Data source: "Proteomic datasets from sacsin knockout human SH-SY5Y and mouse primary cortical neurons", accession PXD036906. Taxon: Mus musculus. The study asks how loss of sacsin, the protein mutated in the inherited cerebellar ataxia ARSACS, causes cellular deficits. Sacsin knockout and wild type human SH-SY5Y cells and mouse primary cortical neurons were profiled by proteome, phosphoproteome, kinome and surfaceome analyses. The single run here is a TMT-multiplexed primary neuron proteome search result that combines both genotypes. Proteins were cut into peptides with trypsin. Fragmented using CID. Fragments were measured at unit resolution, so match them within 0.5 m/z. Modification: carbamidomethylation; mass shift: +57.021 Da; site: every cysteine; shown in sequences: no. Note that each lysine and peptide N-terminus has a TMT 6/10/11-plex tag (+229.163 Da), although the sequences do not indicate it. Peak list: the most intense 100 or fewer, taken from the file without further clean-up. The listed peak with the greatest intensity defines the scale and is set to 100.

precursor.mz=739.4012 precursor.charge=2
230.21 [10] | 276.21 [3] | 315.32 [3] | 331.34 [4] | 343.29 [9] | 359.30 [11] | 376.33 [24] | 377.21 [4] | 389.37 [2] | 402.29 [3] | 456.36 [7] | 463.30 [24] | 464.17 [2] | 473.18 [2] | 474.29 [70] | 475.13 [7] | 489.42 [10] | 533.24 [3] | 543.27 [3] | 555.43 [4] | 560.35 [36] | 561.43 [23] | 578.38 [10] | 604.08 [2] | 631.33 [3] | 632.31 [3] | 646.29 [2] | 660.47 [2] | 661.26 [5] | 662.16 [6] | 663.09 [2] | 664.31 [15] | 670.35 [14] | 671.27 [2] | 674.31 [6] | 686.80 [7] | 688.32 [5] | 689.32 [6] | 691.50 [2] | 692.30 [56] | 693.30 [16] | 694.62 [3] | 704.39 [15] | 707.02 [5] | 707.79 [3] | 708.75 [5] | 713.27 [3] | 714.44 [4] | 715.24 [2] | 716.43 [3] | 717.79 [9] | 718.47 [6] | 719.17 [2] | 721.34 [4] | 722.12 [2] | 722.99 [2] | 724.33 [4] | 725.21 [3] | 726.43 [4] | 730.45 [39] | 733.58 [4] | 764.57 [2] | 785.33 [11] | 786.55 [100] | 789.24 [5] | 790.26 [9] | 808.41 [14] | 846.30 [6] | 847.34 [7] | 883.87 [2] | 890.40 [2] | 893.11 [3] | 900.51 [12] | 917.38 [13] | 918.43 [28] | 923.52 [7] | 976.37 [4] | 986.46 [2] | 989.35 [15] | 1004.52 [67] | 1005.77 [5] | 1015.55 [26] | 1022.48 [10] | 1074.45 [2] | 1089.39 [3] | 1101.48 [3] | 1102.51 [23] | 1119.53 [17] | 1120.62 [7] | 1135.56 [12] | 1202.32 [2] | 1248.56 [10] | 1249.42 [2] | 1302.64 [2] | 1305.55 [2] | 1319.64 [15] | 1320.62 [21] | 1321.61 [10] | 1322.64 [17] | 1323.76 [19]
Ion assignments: 786.55 y5, 474.29 b2, 1004.52 y7, 692.30 b4, 730.45 precursor-H2O²⁺, 560.35 y3, 918.43 b6, 376.33 y1, 1102.51 b8, 1119.53 y8, 693.30 b4+i, 989.35 b7, 664.31 a4, 917.38 y6, 900.51 y6-NH3 or b6-H2O, 359.30 b1 or y1-NH3, 489.42 y2, 1120.62 y8+i, 456.36 b2-H2O, 475.13 b2+i, 674.31 b4-H2O, 689.32 y4, 789.24 b5, 331.34 a1, 377.21 y1+i, 533.24 a3, 1101.48 y8-H2O, 986.46 y7-H2O
ID: EDSMPEALK (99%)
Mods: only the fixed ones
Formula: C58[13C]8H110N12[15N]2O21S
Calculated monoisotopic mass: 1476.7900 Da
Error: -1.4 ppm
Explained intensity: 57%
Bond coverage: 8 of 8
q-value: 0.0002
Protein match: FERM, ARHGEF and pleckstrin domain-containing protein 1 (Farp1, F8VPU2)
Taxon: Mus musculus
Measured neutral mass: 1476.788 Da
Residues the ladder does not order: none